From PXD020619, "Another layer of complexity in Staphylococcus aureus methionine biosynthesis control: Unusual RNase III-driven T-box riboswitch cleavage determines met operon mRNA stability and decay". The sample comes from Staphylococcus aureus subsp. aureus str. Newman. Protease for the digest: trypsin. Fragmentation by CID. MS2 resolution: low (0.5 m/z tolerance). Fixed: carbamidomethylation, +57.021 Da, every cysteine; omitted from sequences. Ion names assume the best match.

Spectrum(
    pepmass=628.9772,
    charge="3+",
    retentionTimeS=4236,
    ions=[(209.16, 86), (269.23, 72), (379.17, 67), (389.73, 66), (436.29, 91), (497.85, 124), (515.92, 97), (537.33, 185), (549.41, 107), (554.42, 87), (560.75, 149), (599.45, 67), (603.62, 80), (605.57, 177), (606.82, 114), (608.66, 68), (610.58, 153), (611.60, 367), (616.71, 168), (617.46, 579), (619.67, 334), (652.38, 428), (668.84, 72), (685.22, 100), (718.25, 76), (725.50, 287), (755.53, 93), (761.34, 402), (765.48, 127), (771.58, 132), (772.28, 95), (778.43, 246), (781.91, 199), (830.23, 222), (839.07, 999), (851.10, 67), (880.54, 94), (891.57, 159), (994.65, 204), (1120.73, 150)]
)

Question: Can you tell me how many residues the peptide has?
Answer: Length: 17 residues.

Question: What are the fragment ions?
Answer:
  379.17 y3 +GHR(+10.01)
  537.33 y5 +GT
  269.23 y5 2+
  652.38 y6 +D
  765.48 y7 +I
  880.54 y8 +D
  994.65 y9 +N
  497.85 y9 2+
  554.42 y10 2+ +I
  611.60 y11 2+ +D
  668.84 y12 2+ +N
  725.50 y13 2+ +I
  781.91 y14 2+ +I
  839.07 y15 2+ +N
  605.57 y16 3+ +H
  209.16 b2 +AH
  436.29 b4 +NI
  549.41 b5 +I
  778.43 b7 +ND
  389.73 b7 2+
  891.57 b8 +I
  1120.73 b10 +ND
  560.75 b10 2+
  617.46 b11 2+ +I
  851.10 b16 2+
  830.23 y15-H2O 2+

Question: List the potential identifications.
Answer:
#1 AHNIINDINDIDGTGHR(+10.01) (99%)

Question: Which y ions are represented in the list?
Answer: y3, y5, y6, y7, y8, y9, y10, y11, y12, y13, y14, y15 and y16.

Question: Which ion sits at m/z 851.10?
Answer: The ion b16 2+ gives the peak at m/z 851.10; it corresponds to the first 16 residues (AHNIINDINDIDGTGH), charge 2+.